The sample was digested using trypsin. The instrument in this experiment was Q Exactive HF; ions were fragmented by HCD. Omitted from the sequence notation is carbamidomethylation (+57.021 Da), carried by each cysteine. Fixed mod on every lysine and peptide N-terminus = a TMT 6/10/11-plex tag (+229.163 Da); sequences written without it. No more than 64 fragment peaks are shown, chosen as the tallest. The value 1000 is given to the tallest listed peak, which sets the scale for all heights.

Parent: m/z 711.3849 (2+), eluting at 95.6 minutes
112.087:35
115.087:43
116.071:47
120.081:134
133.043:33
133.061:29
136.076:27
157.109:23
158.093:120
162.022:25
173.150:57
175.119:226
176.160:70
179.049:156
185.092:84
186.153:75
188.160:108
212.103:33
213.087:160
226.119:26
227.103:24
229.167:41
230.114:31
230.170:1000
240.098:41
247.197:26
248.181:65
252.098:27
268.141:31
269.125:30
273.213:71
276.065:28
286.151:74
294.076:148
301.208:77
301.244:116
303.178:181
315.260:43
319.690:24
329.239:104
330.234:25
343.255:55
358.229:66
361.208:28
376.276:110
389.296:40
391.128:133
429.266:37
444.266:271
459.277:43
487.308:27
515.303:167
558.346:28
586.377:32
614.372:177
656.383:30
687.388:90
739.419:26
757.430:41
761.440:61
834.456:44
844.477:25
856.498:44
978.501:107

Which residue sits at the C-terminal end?
Arginine (R).

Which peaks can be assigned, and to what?
175.119 y1 +R; 303.178 y2 +Q; 978.501 y8; 329.239 b1 +V; 444.266 b2 +D; 515.303 b3 +A; 614.372 b4 +V; 761.440 b5 +F; 157.109 y1-H2O; 158.093 y1-NH3; 286.151 y2-NH3; 844.477 b6-H2O; 301.244 a1; 487.308 a3; 586.377 a4; 112.087 R-NH3 immonium; 120.081 F immonium; 230.170 whole tag

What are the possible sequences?
#1 VDAVFTQEQR (secure, 99%)